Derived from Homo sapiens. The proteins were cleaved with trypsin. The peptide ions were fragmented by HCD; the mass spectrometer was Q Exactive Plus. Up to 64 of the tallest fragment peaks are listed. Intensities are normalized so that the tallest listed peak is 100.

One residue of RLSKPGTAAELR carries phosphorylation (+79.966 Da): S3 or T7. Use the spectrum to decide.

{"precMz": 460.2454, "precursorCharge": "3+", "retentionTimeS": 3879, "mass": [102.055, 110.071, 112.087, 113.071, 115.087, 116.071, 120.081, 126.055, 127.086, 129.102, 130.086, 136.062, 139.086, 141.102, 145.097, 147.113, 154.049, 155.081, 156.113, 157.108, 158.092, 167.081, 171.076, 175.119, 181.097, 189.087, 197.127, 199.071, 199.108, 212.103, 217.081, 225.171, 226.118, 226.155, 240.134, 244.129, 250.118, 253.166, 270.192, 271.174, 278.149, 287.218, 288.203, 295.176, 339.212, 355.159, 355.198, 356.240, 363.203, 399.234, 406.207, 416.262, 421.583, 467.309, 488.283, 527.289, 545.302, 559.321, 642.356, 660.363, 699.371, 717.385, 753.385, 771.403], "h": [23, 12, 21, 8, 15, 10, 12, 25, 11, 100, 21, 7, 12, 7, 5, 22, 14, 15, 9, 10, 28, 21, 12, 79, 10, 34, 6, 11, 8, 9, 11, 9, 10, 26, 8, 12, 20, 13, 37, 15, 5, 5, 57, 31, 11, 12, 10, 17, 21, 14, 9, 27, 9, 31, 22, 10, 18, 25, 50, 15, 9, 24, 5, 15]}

S3 carries the modification: RLS[+79.9663]KPGTAAELR. Ion evidence (y6 at 660.363 and y7 at 717.385) fits S3, not T7.

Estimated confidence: confident
Peaks accounted for:
* 102.06 = immonium E
* 112.09 = immonium R-NH3
* 127.09 = b2-NH3++
* 157.11 = y1-H2O
* 158.09 = y1-NH3
* 175.12 = y1
* 226.12 = internal TAA-H2O
* 244.13 = internal TAA
* 253.17 = b2-NH3
* 270.19 = b2
* 271.17 = y2-NH3
* 288.20 = y2
* 339.21 = b3-H3PO4
* 399.23 = y3-H2O
* 467.31 = b4-H3PO4
* 488.28 = y4
* 559.32 = y5
* 642.36 = y6-H2O
* 660.36 = y6
* 699.37 = y7-H2O
* 717.39 = y7